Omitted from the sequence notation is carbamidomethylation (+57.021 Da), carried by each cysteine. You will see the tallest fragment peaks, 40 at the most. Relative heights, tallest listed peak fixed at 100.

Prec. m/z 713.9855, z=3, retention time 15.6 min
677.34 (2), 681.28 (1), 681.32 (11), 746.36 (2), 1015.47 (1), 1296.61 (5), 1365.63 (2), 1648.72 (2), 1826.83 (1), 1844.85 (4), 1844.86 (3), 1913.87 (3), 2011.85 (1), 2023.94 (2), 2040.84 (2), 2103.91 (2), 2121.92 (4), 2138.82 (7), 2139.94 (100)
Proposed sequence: KS[Phospho]PVGKS[Phospho]PPSTGSTYGSSQK
Chance of being right: 0.90
Calculated mass: 2138.9286 Da; Precursor error: +2.8 ppm; Share of listed intensity explained: 86%; Cleavages seen: 6 of 19; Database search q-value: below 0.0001; Measured neutral mass: 2138.935 Da; Residues the ladder does not order: P3-V4, G5-K6, P8-S10, T11-K20
Identified fragments: prec+ at 2139.94 | prec-H3PO4+++ at 681.32 | y13+ at 1296.61 | y18+ at 1844.85 | y19-H3PO4+ at 1913.87 | y16+ at 1648.72 | b6+ at 677.34 | b7-H3PO4+ at 746.36 | y14-H3PO4+ at 1365.63 | y18-H2O+ at 1826.83 | y10+ at 1015.47 | y19+ at 2011.85

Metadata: Origin (species): Homo sapiens. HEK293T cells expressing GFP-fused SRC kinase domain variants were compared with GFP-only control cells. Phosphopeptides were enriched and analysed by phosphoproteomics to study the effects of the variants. Conditions of this sample: strain: HEK293T; material: cell lysate; extract: TiO2 phosphopeptide enrichment. Proteolytic enzyme: trypsin.